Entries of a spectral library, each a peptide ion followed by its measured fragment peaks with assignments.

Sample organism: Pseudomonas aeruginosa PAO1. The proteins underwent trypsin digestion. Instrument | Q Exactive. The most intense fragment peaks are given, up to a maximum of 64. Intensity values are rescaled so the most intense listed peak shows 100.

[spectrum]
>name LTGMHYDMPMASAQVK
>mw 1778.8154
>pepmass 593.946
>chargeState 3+
129.102 | 21.4 (y1-H2O)
130.086 | 10.2 (y1-NH3)
147.113 | 15.6 (y1)
153.102 | 10.8
171.149 | 9.3
175.119 | 5.4
176.020 | 4.0
178.053 | 11.8
183.149 | 11.6
187.144 | 13.3 (a2)
200.139 | 5.3 (QV-CO internal)
201.106 | 13.3 (MP-CO internal)
201.123 | 4.6
210.025 | 22.3
215.139 | 5.0 (b2)
218.114 | 3.8
221.085 | 4.4
228.135 | 4.8 (QV internal)
229.100 | 8.0 (MP internal)
239.095 | 15.5
240.095 | 9.2
246.157 | 4.5
246.182 | 9.3 (y2)
285.010 | 28.2
287.134 | 4.2 (SAQ internal)
299.062 | 17.7
307.024 | 15.2
326.128 | 8.7 (GMH internal)
355.070 | 61.2
356.070 | 100.0
357.214 | 4.8 (y3-NH3)
358.171 | 4.9 (ASAQ internal)
373.082 | 4.1
383.022 | 18.0
416.163 | 4.7
416.223 | 28.2 (y8²⁺)
437.202 | 23.7
445.278 | 9.9 (y4)
451.741 | 4.1
523.720 | 4.0 (b9²⁺)
532.308 | 45.7 (y5)
588.309 | 15.5
603.345 | 74.4 (y6)
604.219 | 10.5
701.395 | 18.0
705.265 | 12.6
733.406 | 4.2
734.387 | 44.6 (y7)
745.419 | 9.8
748.381 | 4.5
791.381 | 9.8
800.331 | 4.0 (b7-H2O)
800.466 | 3.9
813.433 | 4.1 (y8-H2O)
818.351 | 40.9 (b7)
830.440 | 13.6
831.442 | 40.1 (y8)
833.878 | 10.0 (y15²⁺)
836.309 | 9.9
873.397 | 9.6
921.389 | 8.8
931.379 | 5.0 (b8-H2O)
949.390 | 68.7 (b8)
1240.563 | 9.9 (y11)
Assignment confidence: 99%

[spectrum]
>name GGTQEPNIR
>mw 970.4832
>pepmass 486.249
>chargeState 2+
68.568 | 3.0
70.066 | 10.5 (Imm-P)
74.061 | 14.3 (Imm-T)
84.045 | 12.6 (Imm-E-H2O)
84.081 | 2.5
86.097 | 21.5 (Imm-L/I)
87.056 | 2.2 (a2)
96.859 | 2.8
101.072 | 9.6 (Imm-Q)
115.050 | 2.0 (b2)
115.112 | 11.4
119.082 | 4.7
129.102 | 5.4
136.076 | 2.6
141.066 | 6.0
141.102 | 2.1
143.118 | 9.9
147.113 | 5.6
149.023 | 4.7
157.134 | 2.5
170.093 | 10.1
171.113 | 2.3
175.119 | 17.5 (y1)
187.144 | 10.7
191.164 | 33.3
195.077 | 6.9
198.087 | 12.1 (b3-H2O)
199.180 | 2.2
210.025 | 3.1
212.103 | 14.6 (PN internal)
215.114 | 16.8
215.136 | 4.2
216.098 | 5.8 (b3)
227.176 | 7.3
230.114 | 11.2 (TQ internal)
237.992 | 2.3
250.153 | 9.2 (y4²⁺)
258.108 | 5.9 (QE internal)
260.197 | 12.8
274.068 | 2.0
275.069 | 2.5
304.162 | 6.3
309.119 | 6.3
326.145 | 9.1 (b4-H2O)
359.156 | 2.0 (TQE internal)
369.698 | 11.0 (y6-H2O²⁺)
390.187 | 7.6
402.245 | 2.5 (y3)
420.222 | 2.9 (y7-H2O²⁺)
438.161 | 5.7
440.220 | 2.8
448.732 | 5.8 (y8-H2O²⁺)
455.188 | 6.5 (b5-H2O)
468.094 | 2.2
468.729 | 10.5
477.243 | 7.0 (prec-H2O²⁺)
482.271 | 4.8 (y4-NH3)
499.299 | 100.0 (y4)
597.302 | 2.2
610.327 | 9.3 (y5-H2O)
628.341 | 33.6 (y5)
643.275 | 5.0
739.376 | 6.7 (y6-NH3)
756.391 | 13.1
Assignment confidence: 99%